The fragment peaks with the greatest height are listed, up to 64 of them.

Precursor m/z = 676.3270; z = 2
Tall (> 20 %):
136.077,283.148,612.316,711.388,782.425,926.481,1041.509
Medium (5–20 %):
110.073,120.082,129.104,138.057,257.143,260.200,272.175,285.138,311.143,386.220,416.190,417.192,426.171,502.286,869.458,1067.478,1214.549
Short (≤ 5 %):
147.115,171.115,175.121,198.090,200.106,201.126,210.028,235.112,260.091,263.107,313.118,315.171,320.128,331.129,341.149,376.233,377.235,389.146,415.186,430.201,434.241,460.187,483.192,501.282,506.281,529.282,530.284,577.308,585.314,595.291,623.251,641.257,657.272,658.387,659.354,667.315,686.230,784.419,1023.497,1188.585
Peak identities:
- 175.121: y1+ +R
- 272.175: y2+ +P
- 386.220: y3+ +N
- 612.316: y5+ +PE
- 711.388: y6+ +V
- 782.425: y7+ +A
- 869.458: y8+ +S
- 926.481: y9+ +G
- 1041.509: y10+ +D
- 1188.585: y11+ +F
- 311.143: b2+ +YF
- 426.171: b3+ +D
- 483.192: b4+ +G
- 595.291: y5-NH3+
- 1023.497: y10-H2O+
- 623.251: b6-H2O+
- 283.148: a2+
- 667.315: prec-H2O++
- 171.115: int AV
- 235.112: int FD-CO
- 260.091: int DGS
- 263.107: int FD
- 315.171: int GSAV
- 320.128: int FDG
- 331.129: int DGSA
- 341.149: int PEN
- 120.082: imm F
- 136.077: imm Y
Sequence: YFDGSAVPENPR
ID confidence: 99%
Modifications: none
Molecular formula: C60H86N16O20
Error: +14.1 ppm
Bond coverage: 10 of 11
Neutral mass: 1350.639 Da
Stretches of unproven order: P8-E9

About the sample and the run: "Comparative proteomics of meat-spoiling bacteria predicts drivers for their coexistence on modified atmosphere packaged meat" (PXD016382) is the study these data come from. Sample details: material: bacterial cells; medium: meat simulation medium; time: exponential growth phase. The digestion used trypsin. Acquisition details: instrument Q Exactive HF-X, fragmentation HCD.